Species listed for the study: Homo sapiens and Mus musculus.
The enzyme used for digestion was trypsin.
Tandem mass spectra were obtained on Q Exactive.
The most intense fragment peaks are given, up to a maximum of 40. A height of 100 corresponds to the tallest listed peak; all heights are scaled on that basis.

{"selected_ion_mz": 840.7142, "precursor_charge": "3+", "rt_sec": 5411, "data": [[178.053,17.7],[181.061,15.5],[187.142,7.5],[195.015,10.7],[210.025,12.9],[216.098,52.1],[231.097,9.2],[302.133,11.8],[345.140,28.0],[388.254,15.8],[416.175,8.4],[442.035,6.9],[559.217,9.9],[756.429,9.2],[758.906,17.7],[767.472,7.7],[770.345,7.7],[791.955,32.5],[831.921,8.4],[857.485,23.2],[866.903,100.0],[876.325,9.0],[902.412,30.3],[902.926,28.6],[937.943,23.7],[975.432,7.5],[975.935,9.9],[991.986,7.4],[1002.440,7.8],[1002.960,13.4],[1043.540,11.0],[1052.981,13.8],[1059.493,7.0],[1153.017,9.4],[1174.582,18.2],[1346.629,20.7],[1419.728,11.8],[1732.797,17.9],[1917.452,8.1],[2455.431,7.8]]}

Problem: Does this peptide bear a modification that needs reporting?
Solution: None.

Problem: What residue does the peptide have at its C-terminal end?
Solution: K, lysine.

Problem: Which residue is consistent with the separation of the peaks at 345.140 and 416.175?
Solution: Gap: 71.035 | Match: alanine (A) | Residue mass: 71.037

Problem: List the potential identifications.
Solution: SQEATEAAPSCVGDMADTPRDAGLK
Match probability: 99%
Close rivals: none in contention

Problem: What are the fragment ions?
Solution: b2 = 216.098 | internal-TE = 231.097 | internal-EAT = 302.133 | b3 = 345.140 | y4 = 388.254 | b4 = 416.175 | internal-PSCVGD = 559.217 | y7 = 756.429 | b8-H2O = 770.345 | y8 = 857.485 | y17++ = 866.903 | y18++ = 902.412 | y19++ = 937.943 | y10 = 1043.540 | y21++ = 1052.981 | y23++ = 1153.017 | y11 = 1174.582 | y13 = 1346.629 | y17 = 1732.797

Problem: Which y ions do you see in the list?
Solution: y4, y7, y8, y10, y11, y13, y17, y18, y19, y21 and y23.